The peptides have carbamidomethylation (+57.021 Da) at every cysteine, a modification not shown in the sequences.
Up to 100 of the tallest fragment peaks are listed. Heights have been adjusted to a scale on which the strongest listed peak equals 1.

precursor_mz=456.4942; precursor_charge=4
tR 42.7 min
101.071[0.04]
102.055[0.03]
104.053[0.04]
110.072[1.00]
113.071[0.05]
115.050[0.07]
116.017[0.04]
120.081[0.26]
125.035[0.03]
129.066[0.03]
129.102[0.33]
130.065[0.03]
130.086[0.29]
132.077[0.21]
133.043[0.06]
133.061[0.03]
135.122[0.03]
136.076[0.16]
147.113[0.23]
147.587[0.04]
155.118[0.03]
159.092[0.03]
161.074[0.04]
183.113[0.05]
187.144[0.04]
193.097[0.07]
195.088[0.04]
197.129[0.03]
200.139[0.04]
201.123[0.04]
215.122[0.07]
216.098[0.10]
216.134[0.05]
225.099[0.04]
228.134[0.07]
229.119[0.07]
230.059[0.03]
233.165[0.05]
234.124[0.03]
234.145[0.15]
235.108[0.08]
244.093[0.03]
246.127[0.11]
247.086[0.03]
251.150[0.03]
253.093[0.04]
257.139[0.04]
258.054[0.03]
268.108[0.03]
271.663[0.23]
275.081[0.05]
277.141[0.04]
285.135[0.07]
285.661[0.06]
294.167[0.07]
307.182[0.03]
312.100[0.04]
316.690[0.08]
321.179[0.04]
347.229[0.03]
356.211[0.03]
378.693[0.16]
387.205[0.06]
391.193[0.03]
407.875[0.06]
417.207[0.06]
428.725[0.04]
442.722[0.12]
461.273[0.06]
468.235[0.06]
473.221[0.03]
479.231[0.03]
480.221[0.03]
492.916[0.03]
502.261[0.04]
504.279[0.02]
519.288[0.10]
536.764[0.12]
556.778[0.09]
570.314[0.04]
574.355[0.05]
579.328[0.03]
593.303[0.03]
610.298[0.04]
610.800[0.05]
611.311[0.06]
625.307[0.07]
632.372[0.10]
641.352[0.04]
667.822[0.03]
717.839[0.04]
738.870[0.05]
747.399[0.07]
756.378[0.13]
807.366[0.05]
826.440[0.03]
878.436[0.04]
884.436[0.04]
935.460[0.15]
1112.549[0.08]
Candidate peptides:
* HRYIADQLDHLNISK [99%]
Cleavages seen: 13 of 14 | Organism: Mus musculus
Peak assignments:
ion	m/z
imm(H)	110.07
y1-H2O	129.10
y1-NH3	130.09
y1	147.11
b6++	378.69
imm(Y)	136.08
y2	234.15
b6	756.38
b7++	442.72
internal-DQ-CO	216.10
b9++	556.78
b9	1112.55
b2	294.17
b10++	625.31
internal-LN	228.13
b3++	229.12
b4++	285.66
y4	461.27
b10+++	417.21
y5	574.36
y2-H2O	216.13
internal-IS-H2O	183.11
b12++	738.87
b7	884.44
b5++	321.18
imm(Q)	101.07
internal-LN-CO	200.14
b4	570.31
b2-NH3	277.14
internal-IS	201.12
internal-DH	253.09
b2++	147.59
internal-DH-CO	225.10
b5	641.35
internal-HL	251.15
b12+++	492.92
internal-DHLN	480.22
y6++	356.21
internal-DQ	244.09
y3	347.23
y7	826.44

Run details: The sample material stems from Mus musculus. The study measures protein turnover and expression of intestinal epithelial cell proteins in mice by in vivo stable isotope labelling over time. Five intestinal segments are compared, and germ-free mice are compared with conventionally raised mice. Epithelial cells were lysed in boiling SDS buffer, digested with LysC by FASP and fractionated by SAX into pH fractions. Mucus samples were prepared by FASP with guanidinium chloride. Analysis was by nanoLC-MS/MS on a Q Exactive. Recorded for this sample: fraction: SAX fraction pH 3. How were the ions fragmented? By HCD.